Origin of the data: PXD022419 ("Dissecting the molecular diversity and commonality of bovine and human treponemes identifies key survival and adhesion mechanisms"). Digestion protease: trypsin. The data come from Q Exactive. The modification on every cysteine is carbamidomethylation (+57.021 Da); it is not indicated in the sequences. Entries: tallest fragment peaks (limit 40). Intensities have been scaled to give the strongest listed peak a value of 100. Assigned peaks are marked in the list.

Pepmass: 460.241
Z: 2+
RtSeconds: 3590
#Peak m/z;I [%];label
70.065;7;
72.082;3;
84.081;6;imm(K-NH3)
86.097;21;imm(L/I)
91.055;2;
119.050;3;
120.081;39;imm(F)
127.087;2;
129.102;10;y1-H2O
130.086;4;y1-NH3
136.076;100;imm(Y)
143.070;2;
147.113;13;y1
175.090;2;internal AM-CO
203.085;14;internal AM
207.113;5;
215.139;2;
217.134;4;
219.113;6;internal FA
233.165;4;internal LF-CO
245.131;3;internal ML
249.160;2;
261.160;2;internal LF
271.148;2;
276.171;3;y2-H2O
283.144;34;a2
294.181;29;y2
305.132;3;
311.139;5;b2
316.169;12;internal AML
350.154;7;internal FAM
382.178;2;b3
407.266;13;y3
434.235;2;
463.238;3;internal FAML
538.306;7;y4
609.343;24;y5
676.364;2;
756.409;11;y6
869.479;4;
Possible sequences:
* YFAMLFK	99%
Calculated mass: 918.4673 Da
Backbone bonds with an ion: 6 of 6
Order taken from the database: none